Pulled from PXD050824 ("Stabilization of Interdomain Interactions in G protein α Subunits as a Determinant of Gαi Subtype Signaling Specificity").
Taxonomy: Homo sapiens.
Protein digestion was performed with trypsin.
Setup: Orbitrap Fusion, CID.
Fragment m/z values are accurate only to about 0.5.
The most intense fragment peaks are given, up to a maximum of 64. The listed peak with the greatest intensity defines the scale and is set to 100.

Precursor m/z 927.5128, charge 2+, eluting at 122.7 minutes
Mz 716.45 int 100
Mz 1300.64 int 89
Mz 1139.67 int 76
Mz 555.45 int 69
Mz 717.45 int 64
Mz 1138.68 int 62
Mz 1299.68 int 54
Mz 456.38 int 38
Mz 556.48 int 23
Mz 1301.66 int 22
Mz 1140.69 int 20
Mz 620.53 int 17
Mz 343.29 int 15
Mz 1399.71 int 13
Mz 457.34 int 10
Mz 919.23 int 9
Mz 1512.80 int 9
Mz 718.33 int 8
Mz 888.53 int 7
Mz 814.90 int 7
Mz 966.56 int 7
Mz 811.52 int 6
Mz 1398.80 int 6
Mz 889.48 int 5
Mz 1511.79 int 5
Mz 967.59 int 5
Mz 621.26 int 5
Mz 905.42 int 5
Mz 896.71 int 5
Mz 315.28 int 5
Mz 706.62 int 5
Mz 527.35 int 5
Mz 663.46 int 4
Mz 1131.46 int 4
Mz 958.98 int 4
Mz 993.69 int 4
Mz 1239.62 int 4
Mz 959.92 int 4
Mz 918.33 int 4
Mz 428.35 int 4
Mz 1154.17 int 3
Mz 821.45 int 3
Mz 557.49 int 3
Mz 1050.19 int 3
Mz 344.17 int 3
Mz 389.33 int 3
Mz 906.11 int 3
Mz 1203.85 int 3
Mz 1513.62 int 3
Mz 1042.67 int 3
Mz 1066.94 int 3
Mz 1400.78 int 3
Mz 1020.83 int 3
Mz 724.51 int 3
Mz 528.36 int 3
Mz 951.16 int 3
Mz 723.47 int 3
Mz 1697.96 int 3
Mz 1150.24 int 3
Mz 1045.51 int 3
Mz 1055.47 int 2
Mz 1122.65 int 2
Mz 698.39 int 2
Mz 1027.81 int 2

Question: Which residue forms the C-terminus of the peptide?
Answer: Arginine (R).

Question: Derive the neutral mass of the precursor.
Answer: Result 1853.011 Da; calc: (m/z − 1.00728) × 2.

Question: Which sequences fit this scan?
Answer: [TMT6plex]-LLVPANEGDPTETLR
Estimated probability: 0.99

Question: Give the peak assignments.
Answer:
  315.28 a1
  343.29 b1
  389.33 y3
  428.35 a2
  456.38 b2
  457.34 b2 isotope
  555.45 b3
  556.48 b3 isotope
  698.39 y6-H2O
  716.45 y6
  723.47 b5
  888.53 y8
  966.56 b7
  967.59 b7 isotope
  1138.68 b9
  1299.68 y12
  1398.80 y13
  1511.79 y14

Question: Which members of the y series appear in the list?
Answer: y3, y6, y8, y12, y13 and y14.

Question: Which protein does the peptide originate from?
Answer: Tumor necrosis factor receptor superfamily member 10B (TNFRSF10B, O14763), residues 325 to 339.

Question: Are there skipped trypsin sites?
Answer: Count: 0.

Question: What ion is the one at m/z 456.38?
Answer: m/z 456.38 = b2; the first 2 residues (LL), charge 1+.